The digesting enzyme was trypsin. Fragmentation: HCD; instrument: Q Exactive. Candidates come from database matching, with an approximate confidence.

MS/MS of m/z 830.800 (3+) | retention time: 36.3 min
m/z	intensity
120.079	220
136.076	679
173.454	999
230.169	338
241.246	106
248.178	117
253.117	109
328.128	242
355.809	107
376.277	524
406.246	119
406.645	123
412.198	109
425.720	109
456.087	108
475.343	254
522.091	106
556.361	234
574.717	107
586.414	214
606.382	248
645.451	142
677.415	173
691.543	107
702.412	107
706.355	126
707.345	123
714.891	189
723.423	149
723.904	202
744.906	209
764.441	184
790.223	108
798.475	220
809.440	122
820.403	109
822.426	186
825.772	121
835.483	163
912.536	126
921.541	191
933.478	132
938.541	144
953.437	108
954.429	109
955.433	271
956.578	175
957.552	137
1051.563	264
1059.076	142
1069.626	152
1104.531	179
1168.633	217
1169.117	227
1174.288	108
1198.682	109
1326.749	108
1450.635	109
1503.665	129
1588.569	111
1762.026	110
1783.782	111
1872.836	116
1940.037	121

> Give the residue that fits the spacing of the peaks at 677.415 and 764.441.
The interval measures 87.026 and matches serine (S), residue mass 87.032.

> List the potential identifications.
(tmt)-NIVLEGTLEQISEASAMVK(tmt)
Estimated confidence: 99%

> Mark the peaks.
230.169 cleaved tag, 376.277 y1, 475.343 y2, 556.361 b3, 606.382 y3, 677.415 y4, 764.441 y5, 809.440 y13-H2O^2, 835.483 y6, 938.541 b7-H2O, 956.578 b7, 1051.563 y8, 1069.626 b8, 1198.682 b9, 1326.749 b10

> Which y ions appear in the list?
y1, y2, y3, y4, y5, y6 and y8.

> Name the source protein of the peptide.
Zinc finger CCCH domain-containing protein 36 (At3g12130, Q9C7C3), residues 160 to 178; number of other genes with the same peptide: 1.